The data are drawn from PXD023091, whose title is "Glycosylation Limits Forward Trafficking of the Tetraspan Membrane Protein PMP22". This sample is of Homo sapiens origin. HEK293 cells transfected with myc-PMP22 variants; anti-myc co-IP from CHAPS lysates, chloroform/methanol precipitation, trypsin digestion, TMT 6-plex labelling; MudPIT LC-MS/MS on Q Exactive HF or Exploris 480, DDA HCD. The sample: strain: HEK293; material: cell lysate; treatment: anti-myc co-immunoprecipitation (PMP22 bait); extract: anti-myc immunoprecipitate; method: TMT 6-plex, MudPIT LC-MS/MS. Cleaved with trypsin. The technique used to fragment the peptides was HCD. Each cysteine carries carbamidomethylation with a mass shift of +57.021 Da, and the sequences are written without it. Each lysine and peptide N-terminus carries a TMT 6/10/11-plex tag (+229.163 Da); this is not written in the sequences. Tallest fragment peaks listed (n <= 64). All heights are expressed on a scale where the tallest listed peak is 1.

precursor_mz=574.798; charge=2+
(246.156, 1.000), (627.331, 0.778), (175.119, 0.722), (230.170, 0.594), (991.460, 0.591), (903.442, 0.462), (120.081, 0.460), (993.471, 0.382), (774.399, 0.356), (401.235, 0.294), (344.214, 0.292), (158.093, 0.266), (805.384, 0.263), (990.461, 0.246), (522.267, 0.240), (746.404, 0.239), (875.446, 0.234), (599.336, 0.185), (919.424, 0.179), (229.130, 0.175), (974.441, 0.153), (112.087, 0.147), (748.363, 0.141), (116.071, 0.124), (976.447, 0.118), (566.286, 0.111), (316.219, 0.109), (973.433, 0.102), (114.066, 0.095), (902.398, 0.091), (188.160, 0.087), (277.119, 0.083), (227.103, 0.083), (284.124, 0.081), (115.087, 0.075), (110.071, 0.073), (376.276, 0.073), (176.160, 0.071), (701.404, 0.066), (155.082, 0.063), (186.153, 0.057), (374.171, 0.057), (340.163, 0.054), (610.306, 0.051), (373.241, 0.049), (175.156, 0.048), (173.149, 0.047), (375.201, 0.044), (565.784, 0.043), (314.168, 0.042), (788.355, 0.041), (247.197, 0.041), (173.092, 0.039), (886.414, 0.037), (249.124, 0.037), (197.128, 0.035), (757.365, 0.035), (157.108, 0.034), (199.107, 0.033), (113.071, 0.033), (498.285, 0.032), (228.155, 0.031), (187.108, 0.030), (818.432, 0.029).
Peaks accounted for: R-NH3 immonium (112.087); F immonium (120.081); internal GP (155.082); y1-H2O+ (157.108); y1-NH3+ (158.093); y1+ (175.119); internal PE-CO (199.107); internal PE (227.103); y2-NH3+ (229.130); intact tag (230.170); y2+ (246.156); internal EF-CO (249.124); internal EF (277.119); internal GPE (284.124); a1+ (316.219); b1+ (344.214); a2+ (373.241); internal PEF (374.171); y3+ (375.201); b2+ (401.235); b3+ (498.285); y4+ (522.267); parent-NH3++ (566.286); a4+ (599.336); b4-NH3+ (610.306); b4+ (627.331); a5+ (746.404); y6+ (748.363); b5-NH3+ (757.365); b5+ (774.399); y7-NH3+ (788.355); y7+ (805.384); a6+ (875.446); b6-NH3+ (886.414); b6+ (903.442)
Putative IDs:
1. NGPEFEAR, 0.99
Modified residues: only the fixed ones
Molecular formula: C47[13C]4H78N13[15N]O16
Share of listed intensity explained: 72%
Cleavages seen: 7 of 7
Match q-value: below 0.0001
Measured neutral mass: 1147.581 Da
Order not fixed by the main ion series: none